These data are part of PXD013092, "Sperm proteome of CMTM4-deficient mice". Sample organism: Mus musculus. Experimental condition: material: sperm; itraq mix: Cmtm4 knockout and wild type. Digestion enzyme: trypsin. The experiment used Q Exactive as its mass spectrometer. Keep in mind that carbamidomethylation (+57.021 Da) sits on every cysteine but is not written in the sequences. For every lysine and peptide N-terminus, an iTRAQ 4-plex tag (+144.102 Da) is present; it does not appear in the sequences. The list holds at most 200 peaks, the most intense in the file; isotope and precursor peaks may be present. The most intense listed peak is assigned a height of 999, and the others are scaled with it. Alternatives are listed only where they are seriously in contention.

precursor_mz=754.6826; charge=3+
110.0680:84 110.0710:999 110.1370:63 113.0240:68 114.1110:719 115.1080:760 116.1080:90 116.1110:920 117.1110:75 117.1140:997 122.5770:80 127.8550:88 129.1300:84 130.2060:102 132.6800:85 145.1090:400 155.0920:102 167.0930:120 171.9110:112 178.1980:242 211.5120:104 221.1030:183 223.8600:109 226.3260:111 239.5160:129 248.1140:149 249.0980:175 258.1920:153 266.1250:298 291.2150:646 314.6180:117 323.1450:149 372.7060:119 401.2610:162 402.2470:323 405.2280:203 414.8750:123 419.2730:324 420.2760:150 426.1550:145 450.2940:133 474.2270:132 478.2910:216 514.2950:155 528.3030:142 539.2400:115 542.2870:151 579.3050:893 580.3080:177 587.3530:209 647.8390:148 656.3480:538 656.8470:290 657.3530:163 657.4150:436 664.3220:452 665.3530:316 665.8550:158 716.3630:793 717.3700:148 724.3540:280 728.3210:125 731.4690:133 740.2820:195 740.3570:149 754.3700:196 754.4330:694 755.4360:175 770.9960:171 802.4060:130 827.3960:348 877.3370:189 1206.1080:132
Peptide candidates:
- LM(+15.99)HHQGECAGHQHCQK (prob. 99%)
Modifications: oxidation on M2
Intensity explained: 56%
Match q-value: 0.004
Taxon: Mus musculus
Measured neutral mass: 2261.026 Da
Order not fixed by the main ion series: H4-Q5, G6-Q12
Peak assignments: 110.0710 (imm. H); 114.1110 (reporter ion); 115.1080 (reporter ion); 116.1080 (reporter ion); 116.1110 (reporter ion); 117.1110 (reporter ion); 117.1140 (reporter ion); 145.1090 (cleaved tag); 258.1920 (b1); 266.1250 (internal AGH); 291.2150 (y1); 323.1450 (internal HQG); 401.2610 (y2-H2O); 402.2470 (y2-NH3); 405.2280 (b2); 419.2730 (y2); 420.2760 (y2 M+1); 426.1550 (internal QHC); 478.2910 (b3-CH4SO); 514.2950 (a3); 542.2870 (b3); 579.3050 (y3); 580.3080 (y3 M+1); 716.3630 (y4); 717.3700 (y4 M+1); 728.3210 (y11^2); 827.3960 (y5-NH3)